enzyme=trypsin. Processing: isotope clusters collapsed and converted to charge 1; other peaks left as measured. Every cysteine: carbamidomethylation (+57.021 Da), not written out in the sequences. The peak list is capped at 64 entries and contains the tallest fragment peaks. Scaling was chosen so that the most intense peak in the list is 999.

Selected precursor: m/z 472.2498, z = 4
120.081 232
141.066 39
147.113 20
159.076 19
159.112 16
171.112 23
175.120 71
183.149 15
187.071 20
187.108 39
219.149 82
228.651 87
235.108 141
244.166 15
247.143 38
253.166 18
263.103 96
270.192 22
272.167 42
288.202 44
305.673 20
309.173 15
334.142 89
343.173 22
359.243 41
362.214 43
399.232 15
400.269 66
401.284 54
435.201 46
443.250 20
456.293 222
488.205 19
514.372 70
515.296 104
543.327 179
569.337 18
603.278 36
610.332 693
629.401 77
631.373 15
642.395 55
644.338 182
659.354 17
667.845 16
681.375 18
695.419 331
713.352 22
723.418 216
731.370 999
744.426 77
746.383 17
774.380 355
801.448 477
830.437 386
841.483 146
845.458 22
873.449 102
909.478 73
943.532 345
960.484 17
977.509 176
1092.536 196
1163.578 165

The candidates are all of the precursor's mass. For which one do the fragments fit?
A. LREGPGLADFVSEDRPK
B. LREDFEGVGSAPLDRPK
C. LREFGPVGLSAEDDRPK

Answer: A

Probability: 0.99
Peak annotations: {"y(1)": 147.113, "y(2)": 244.166, "y(3)": 400.269, "y(4)": 515.296, "y(5)": 644.338, "y(6)": 731.370, "y(7)": 830.437, "y(8)": 977.509, "y(9)": 1092.536, "y(10)": 1163.578, "b(2)": 270.192, "b(3)": 399.232, "b(6)": 610.332, "b(6)++": 305.673, "b(7)": 723.418, "b(7)++": 362.214, "b(9)": 909.478, "y(6)-H2O": 713.352, "y(8)-NH3": 960.484, "b(2)-NH3": 253.166, "a(7)": 695.419, "int EG-CO": 159.076, "int VS-CO": 159.112, "int GL": 171.112, "int EG": 187.071, "int VS": 187.108, "int FV-CO": 219.149, "int DF-CO": 235.108, "int FV": 247.143, "int DF": 263.103, "int ADF": 334.142, "int REG": 343.173, "immonium F": 120.081}